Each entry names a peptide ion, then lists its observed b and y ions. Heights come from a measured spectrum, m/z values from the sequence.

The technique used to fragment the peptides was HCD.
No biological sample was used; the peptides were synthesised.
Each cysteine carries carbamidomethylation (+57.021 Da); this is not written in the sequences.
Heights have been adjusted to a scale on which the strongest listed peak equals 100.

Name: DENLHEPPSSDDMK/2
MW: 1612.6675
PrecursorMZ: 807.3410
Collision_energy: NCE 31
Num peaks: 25
147.113 17 y_1
245.077 11 b_2
278.153 23 y_2
359.120 22 b_3
393.180 5 y_3
472.204 6 b_4
508.207 3 y_4
553.741 1 b_10++
571.743 8 y_10++
595.239 3 y_5
609.263 23 b_5
628.285 2 y_11++
682.271 4 y_6
685.306 2 y_12++
738.305 45 b_6
749.828 2 y_13++
779.324 12 y_7
835.358 5 b_7
876.377 100 y_8
1005.419 12 y_9
1019.443 1 b_9
1142.478 13 y_10
1221.502 3 b_11
1336.529 8 b_12
1467.569 3 b_13

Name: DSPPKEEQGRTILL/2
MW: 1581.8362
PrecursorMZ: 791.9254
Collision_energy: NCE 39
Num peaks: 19
132.102 6 y_1
203.066 8 b_2
245.186 14 y_2
300.119 5 b_3
397.172 3 b_4
593.843 17 y_10++
613.294 2 b_11++
615.419 5 y_5
642.370 43 y_11++
654.309 2 b_6
672.440 26 y_6
690.896 79 y_12++
734.412 3 y_13++
800.499 42 y_7
929.541 57 y_8
1058.584 78 y_9
1186.679 42 y_10
1283.732 100 y_11
1380.785 4 y_12

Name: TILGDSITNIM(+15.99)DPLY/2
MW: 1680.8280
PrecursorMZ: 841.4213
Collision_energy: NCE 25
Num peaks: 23
182.081 13 y_1
215.139 42 b_2
295.165 14 y_2
328.223 19 b_3
385.245 4 b_4
392.218 100 y_3
500.271 11 b_5
507.245 42 y_4
587.304 7 b_6
654.280 33 y_5
700.388 16 b_7
767.364 15 y_6
801.435 10 b_8
881.407 10 y_7
915.478 16 b_9
982.455 26 y_8
1028.562 40 b_10
1095.539 5 y_9
1175.598 19 b_11
1182.571 3 y_10
1290.625 68 b_12
1354.620 5 y_12
1467.704 4 y_13

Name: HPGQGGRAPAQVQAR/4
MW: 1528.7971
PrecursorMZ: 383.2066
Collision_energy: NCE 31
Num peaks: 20
175.119 36 y_1
210.603 3 b_4++
235.119 59 b_2
237.145 3 y_4++
246.156 37 y_2
254.465 7 b_8+++
286.816 1 b_9+++
292.140 3 b_3
345.675 14 b_7++
374.215 100 y_3
381.194 85 b_8++
420.199 3 b_4
429.720 6 b_9++
465.239 56 b_10++
473.283 71 y_4
529.268 20 b_11++
555.810 6 y_11++
578.802 1 b_12++
601.342 6 y_5
648.350 3 y_13++

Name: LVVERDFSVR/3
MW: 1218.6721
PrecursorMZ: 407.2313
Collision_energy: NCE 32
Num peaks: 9
175.119 12 y_1
213.160 7 b_2
390.212 6 y_6++
430.237 3 b_7++
454.733 8 y_7++
504.267 100 y_8++
508.288 6 y_4
553.801 45 y_9++
623.315 3 y_5

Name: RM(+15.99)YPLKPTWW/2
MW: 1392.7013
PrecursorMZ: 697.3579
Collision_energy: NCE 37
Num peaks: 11
205.097 36 y_1
304.144 14 b_2
391.176 74 y_2
451.749 16 b_7++
467.207 39 b_3
502.273 15 b_8++
589.277 51 y_4
677.344 100 b_5
717.372 18 y_5
805.439 98 b_6
927.509 31 y_7

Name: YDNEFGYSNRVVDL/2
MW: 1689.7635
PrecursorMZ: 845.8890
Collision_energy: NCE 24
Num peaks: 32
132.102 5 y_1
247.129 37 y_2
279.098 21 b_2
346.197 15 y_3
393.140 25 b_3
445.266 4 y_4
522.183 50 b_4
585.301 7 y_10++
601.367 7 y_5
623.760 21 b_10++
669.251 23 b_5
673.294 36 b_11++
706.844 6 y_12++
715.410 17 y_6
722.828 29 b_12++
726.273 7 b_6
764.357 1 y_13++
780.342 35 b_13++
802.442 55 y_7
889.336 7 b_7
965.505 24 y_8
976.368 2 b_8
1022.527 100 y_9
1090.411 1 b_9
1169.595 63 y_10
1246.512 9 b_10
1298.638 12 y_11
1345.581 20 b_11
1412.680 7 y_12
1444.649 14 b_12
1527.707 4 y_13
1559.676 2 b_13

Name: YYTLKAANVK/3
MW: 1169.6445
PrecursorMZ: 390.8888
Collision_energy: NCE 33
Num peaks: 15
147.113 75 y_1
216.134 4 y_4++
246.181 13 y_2
315.700 30 y_6++
327.134 16 b_2
360.224 11 y_3
372.242 21 y_7++
422.766 57 y_8++
428.182 8 b_3
431.261 30 y_4
502.298 100 y_5
504.298 63 y_9++
630.393 86 y_6
743.477 38 y_7
844.525 12 y_8

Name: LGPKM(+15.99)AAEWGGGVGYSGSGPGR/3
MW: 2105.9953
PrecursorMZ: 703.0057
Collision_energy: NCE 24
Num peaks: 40
171.113 1 b_2
175.119 2 y_1
309.154 2 y_7++
329.193 4 y_3
386.215 9 y_4
390.685 2 y_8++
407.710 3 b_8++
419.196 2 y_9++
468.730 4 y_10++
473.247 5 y_5
497.241 4 y_11++
500.750 7 b_9++
525.752 4 y_12++
529.260 9 b_10++
530.268 25 y_6
554.263 6 y_13++
557.771 7 b_11++
586.282 45 b_12++
614.333 1 b_6
617.300 44 y_7
635.816 19 b_13++
647.302 10 y_14++
664.327 11 b_14++
685.370 6 b_7
745.858 4 b_15++
780.363 23 y_8
789.375 4 b_16++
814.413 18 b_8
817.885 3 b_17++
837.385 100 y_9
861.401 3 b_18++
936.453 8 y_10
993.475 6 y_11
1000.492 9 b_9
1050.496 8 y_12
1057.514 6 b_10
1107.518 13 y_13
1114.535 3 b_11
1171.556 8 b_12
1270.625 3 b_13

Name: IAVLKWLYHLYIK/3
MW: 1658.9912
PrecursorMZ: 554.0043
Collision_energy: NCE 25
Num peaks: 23
147.113 9 y_1
185.128 41 b_2
260.197 3 y_2
284.197 12 b_3
337.205 3 y_5++
397.281 2 b_4
418.737 8 y_6++
423.260 3 y_3
536.344 8 y_4
562.834 7 b_9++
568.319 10 y_8++
632.366 23 y_9++
673.403 11 y_5
688.908 47 y_10++
700.908 15 b_11++
738.442 100 y_11++
757.450 11 b_12++
773.961 93 y_12++
824.539 7 b_7
836.466 10 y_6
949.551 4 y_7
987.603 2 b_8
1135.630 9 y_8

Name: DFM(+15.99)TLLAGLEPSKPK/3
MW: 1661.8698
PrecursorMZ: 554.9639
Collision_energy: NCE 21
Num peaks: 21
147.113 2 y_1
244.166 2 y_2
263.103 21 b_2
278.676 10 y_5++
343.198 2 y_6++
410.138 9 b_3
428.250 6 y_8++
463.769 10 y_9++
520.311 16 y_10++
556.345 33 y_5
576.853 14 y_11++
624.270 4 b_5
627.377 51 y_12++
685.388 6 y_6
700.895 100 y_13++
737.354 4 b_6
808.391 2 b_7
855.493 4 y_8
865.412 9 b_8
926.531 3 y_9
978.496 2 b_9

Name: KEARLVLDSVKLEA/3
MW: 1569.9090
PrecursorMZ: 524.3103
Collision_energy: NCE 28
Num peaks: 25
219.098 14 y_2
299.687 3 b_5++
332.182 14 y_3
349.221 28 b_6++
405.763 28 b_7++
437.748 5 y_8++
460.277 16 y_4
463.277 33 b_8++
506.793 18 b_9++
556.327 47 b_10++
559.345 6 y_5
620.375 28 b_11++
621.874 3 y_11++
646.377 27 y_6
657.393 34 y_12++
676.917 48 b_12++
697.436 10 b_6
721.914 100 y_13++
741.438 10 b_13++
761.404 27 y_7
810.520 4 b_7
874.488 13 y_8
925.547 4 b_8
1012.579 5 b_9
1111.647 16 b_10

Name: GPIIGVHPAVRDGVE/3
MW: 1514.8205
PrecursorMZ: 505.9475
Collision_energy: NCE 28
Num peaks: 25
148.060 3 y_1
155.081 52 b_2
247.129 1 y_2
268.166 26 b_3
304.150 1 y_3
337.703 1 b_7++
381.250 4 b_4
421.722 15 y_8++
438.271 1 b_5
490.251 21 y_9++
537.340 1 b_6
539.786 3 y_10++
568.296 58 y_11++
575.278 1 y_5
606.846 1 b_12++
624.838 100 y_12++
635.357 1 b_13++
681.380 52 y_13++
684.891 1 b_14++
729.907 1 y_14++
745.384 2 y_7
842.437 27 y_8
979.496 3 y_9
1078.564 1 y_10
1135.585 1 y_11

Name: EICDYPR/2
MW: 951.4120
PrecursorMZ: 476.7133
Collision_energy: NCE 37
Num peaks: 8
175.119 33 y_1
243.134 3 b_2
272.172 58 y_2
355.650 4 y_5++
435.235 100 y_3
550.262 43 y_4
710.293 81 y_5
823.377 2 y_6